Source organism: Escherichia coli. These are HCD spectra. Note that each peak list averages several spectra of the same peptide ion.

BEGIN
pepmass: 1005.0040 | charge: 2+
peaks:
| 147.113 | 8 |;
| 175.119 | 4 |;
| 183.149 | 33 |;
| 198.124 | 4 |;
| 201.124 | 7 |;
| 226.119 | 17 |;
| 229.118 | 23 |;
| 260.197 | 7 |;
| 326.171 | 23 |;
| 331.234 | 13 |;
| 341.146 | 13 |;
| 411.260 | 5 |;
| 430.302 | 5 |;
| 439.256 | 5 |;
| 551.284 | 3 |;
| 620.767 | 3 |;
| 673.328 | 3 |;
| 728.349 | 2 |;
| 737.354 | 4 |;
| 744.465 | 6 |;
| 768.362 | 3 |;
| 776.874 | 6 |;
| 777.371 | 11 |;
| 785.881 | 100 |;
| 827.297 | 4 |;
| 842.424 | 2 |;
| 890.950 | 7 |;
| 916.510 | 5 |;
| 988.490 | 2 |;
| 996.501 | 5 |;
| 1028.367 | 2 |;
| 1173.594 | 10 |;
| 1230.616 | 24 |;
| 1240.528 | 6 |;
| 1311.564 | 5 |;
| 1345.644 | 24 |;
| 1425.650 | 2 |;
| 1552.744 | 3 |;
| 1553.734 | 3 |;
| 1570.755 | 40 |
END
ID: VEPIPQN[Deamidated]GPC[Carbamidomethyl]GDNSLVALK (prob. 0.99)
Modifications: deamidation on N7 and carbamidomethylation on C10
Formula: C86H141N23O30S
Theoretical neutral mass: 2007.9935 Da
Share of listed intensity explained: 86%
Bond coverage: 13 of 18
Source protein: Uncharacterized protein YejG (yejG, P0AD21)
Protein's organism: Escherichia coli
Order not fixed by the main ion series: V1-E2, P9-C10, G11-D12, N13-L15
Annotation: 147.113 y1 | 260.197 y2 | 331.234 y3 | 430.302 y4 | 744.465 y7 | 916.510 y9 | 1173.594 y11 | 1230.616 y12 | 1345.644 y13 | 673.328 y13^2 | 737.354 y14^2 | 1570.755 y15 | 785.881 y15^2 | 842.424 y16^2 | 890.950 y17^2 | 229.118 b2 | 326.171 b3 | 439.256 b4 | 728.349 y14-18^2 | 1552.744 y15-18 | 1553.734 y15-17 | 776.874 y15-18^2 | 777.371 y15-17^2 | 201.124 a2 | 411.260 a4 | 996.501 parent-17^2 | 198.124 internal-PQ-28 | 226.119 internal-PQ | 341.146 internal-PQN[Deamidated] | 551.284 internal-PIPQN[Deamidated]